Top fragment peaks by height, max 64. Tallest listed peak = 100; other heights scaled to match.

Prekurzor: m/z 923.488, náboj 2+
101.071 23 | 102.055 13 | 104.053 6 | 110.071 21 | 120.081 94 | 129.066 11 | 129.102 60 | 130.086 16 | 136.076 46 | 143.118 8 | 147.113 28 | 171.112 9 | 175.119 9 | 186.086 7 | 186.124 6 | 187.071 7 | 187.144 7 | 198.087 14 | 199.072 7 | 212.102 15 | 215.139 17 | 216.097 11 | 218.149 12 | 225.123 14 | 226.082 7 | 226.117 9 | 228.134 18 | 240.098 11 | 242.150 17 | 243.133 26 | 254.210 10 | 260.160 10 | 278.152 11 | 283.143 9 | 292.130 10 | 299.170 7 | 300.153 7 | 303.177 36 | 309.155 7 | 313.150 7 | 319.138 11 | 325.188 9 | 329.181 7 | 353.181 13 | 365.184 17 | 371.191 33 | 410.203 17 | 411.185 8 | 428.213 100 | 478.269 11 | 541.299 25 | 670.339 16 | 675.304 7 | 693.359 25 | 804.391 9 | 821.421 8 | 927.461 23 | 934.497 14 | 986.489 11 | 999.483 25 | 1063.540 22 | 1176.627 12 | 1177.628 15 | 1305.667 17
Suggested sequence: [+27.9949]-TLQGLEIELQSQLSMK
Assignment confidence: 45%
Competing matches: [+27.9949]-TIQGLEIELQSQLSMK (prob. 45%)
Leucine and isoleucine cannot be told apart here.
Precursor neutral mass: 1844.961 Da
Fragment annotation, taking the likeliest candidate:
101.071 immonium Q
102.055 a1
104.053 immonium M
129.102 y1-H2O
130.086 y1-NH3
143.118 internal GL-CO
147.113 y1
171.112 internal GL
186.086 internal QG
198.087 internal QS-H2O
215.139 a2
216.097 internal QS
225.123 b2-H2O
242.150 internal LQ
243.133 b2
278.152 y2
299.170 internal LQG
300.153 internal GLE
329.181 internal LQS
353.181 b3-H2O
365.184 y3
371.191 b3
410.203 b4-H2O
411.185 b4-NH3
428.213 b4
478.269 y4
541.299 b5
670.339 b6
693.359 y6
804.391 y7-NH3
821.421 y7
934.497 y8
1063.540 y9
1176.627 y10
1177.628 y10 isotope
1305.667 y11

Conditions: Material from Mus musculus was analysed. Experimental condition: strain: Fh1fl/fl cell line; material: cells; genotype: wild type (Fh1 floxed); time: 48 hours culture; extract: RIME immunoprecipitation, on-bead tryptic digest. Protease: trypsin. Peptides were fragmented with HCD and the spectra were recorded on Q Exactive HF.